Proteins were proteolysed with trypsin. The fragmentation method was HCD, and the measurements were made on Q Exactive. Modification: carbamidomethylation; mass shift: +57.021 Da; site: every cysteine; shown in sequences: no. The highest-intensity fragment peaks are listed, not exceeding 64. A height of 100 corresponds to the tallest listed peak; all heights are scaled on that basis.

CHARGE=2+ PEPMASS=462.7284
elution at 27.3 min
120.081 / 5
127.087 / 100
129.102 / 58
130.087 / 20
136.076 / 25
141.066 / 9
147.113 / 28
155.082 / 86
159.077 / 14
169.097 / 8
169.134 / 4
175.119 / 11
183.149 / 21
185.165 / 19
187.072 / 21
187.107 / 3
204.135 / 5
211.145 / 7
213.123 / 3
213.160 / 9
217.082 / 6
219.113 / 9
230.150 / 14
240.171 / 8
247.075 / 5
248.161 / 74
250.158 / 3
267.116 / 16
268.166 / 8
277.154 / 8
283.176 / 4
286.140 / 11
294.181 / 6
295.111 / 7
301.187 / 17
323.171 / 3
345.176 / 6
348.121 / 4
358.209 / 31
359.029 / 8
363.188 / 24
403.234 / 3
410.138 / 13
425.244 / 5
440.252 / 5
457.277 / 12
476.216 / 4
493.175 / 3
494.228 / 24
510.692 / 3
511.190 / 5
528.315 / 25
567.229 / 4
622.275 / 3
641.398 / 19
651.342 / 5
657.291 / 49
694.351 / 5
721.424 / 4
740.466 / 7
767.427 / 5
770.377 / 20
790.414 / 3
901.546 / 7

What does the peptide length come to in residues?
Length: 8 residues.

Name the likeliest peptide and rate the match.
GPIYMDTK (confident, 99%)

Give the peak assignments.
[(127.087, "a2"), (129.102, "y1-H2O"), (130.087, "y1-NH3"), (136.076, "immonium Y"), (147.113, "y1"), (155.082, "b2"), (183.149, "int PI-CO"), (211.145, "int PI"), (217.082, "int DT"), (230.150, "y2-H2O"), (240.171, "a3"), (247.075, "int MD"), (248.161, "y2"), (250.158, "b3-H2O"), (267.116, "int YM-CO"), (268.166, "b3"), (277.154, "int IY"), (295.111, "int YM"), (345.176, "y3-H2O"), (348.121, "int MDT"), (363.188, "y3"), (410.138, "int YMD"), (476.216, "y4-H2O"), (494.228, "y4"), (511.190, "int YMDT"), (657.291, "y5"), (770.377, "y6")]

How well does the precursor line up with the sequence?
The mass error is 0.0 ppm, as the calculated m/z is 462.7284.